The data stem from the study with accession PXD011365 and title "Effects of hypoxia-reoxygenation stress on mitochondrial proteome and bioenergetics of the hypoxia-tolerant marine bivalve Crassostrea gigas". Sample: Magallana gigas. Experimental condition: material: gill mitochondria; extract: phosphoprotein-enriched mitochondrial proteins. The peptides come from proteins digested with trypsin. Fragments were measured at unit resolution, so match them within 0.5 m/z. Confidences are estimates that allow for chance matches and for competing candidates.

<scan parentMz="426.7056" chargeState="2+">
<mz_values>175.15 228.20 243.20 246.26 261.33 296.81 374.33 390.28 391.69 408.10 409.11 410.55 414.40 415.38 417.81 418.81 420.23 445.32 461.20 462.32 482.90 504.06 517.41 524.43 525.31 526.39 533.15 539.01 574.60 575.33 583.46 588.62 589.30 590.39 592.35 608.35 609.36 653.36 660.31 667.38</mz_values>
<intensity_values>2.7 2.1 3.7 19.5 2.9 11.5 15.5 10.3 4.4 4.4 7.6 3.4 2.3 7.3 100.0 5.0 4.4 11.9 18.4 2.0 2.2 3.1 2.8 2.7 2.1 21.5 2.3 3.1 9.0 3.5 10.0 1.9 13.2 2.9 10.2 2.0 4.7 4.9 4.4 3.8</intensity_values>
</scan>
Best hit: EMFAQAR
Certainty: 0.99
Formula: C36H57N11O11S; Matched intensity: 65%; Bond coverage: 5 of 6; Residues the ladder does not order: E1-M2
Fragment ions:
- y1, 175.15
- y2-H2O, 228.20
- b2-H2O, 243.20
- y2, 246.26
- y5++, 296.81
- y3, 374.33
- b3-H2O, 390.28
- parent-H2O++, 417.81
- y4, 445.32
- b4-H2O, 461.20
- b4-H2O isotope, 462.32
- y5-NH3, 575.33
- b5-H2O, 589.30
- y5, 592.35
- b6-H2O, 660.31